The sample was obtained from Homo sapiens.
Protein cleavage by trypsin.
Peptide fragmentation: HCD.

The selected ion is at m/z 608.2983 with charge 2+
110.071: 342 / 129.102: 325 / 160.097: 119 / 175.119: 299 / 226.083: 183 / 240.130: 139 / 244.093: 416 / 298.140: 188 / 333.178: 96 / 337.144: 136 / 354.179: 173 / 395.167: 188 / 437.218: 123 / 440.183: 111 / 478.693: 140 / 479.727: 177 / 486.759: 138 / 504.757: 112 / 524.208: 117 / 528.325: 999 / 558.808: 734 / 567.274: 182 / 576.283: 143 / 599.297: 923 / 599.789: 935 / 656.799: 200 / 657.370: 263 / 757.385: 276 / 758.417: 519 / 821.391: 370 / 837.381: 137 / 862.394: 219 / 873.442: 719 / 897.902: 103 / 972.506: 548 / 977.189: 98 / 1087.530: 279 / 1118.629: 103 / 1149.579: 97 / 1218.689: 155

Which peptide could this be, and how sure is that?
QDVDTEPQKR
How sure: firm, 99%

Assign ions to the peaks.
{"y1": 175.119, "b2-H2O": 226.083, "b2": 244.093, "y7^2": 437.218, "b4-H2O": 440.183, "y8^2": 486.759, "y4": 528.325, "p-H2O^2": 599.297, "p-NH3^2": 599.789, "y5": 657.370, "y6": 758.417, "y7": 873.442, "y8": 972.506, "y9": 1087.530}

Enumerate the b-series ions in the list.
b2.

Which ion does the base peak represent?
The ion y4 accounts for m/z 528.325: the last 4 residues (PQKR), charge 1+.

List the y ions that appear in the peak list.
y1, y4, y5, y6, y7, y8 and y9.

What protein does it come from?
Zinc finger CCCH domain-containing protein 13 (ZC3H13, Q5T200), residues 94 to 103.